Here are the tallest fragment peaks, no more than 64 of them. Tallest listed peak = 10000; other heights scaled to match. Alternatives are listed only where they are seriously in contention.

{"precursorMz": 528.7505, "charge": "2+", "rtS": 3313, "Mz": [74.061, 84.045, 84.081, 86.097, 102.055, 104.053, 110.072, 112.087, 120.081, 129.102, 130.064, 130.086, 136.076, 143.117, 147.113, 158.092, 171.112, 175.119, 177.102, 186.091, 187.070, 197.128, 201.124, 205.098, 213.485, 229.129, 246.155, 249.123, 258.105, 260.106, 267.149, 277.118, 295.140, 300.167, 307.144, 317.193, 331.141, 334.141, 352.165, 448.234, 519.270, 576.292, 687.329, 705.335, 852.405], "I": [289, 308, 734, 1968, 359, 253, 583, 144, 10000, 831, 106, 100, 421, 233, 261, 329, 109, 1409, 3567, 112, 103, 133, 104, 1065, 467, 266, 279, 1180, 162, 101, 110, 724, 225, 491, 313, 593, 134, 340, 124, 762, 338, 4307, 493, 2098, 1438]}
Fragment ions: 120.081 Imm-F | 576.292 y6 | 177.102 a2 | 705.335 y7 | 852.405 y8 | 175.119 y1 | 249.123 int FE-CO | 205.098 b2 | 448.234 y4 | 277.118 int FE | 317.193 y3 | 687.329 y7-H2O | 300.167 y3-NH3 | 102.055 Imm-E | 334.141 int FEG | 519.270 y5 | 158.092 y1-NH3 | 84.045 Imm-E-H2O | 246.155 y2 | 229.129 y2-NH3 | 104.053 Imm-M | 112.087 Imm-R-NH3 | 331.141 int GAMA | 352.165 b3 | 187.070 int EG | 260.106 int GAM
Suggested sequence: GFFEGAMAAR (99%)
Modifications: none | Molecular formula: C47H69N13O13S | Calculated monoisotopic mass: 1055.4859 Da | Intensity explained: 81% | Bonds covered: 8 of 9 | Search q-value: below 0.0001 | Neutral mass: 1055.486 Da | Stretches of unproven order: G1-F2

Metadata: Derived from Dreissena polymorpha. The protein sample was treated with trypsin for digestion. Instrument = Q Exactive HF.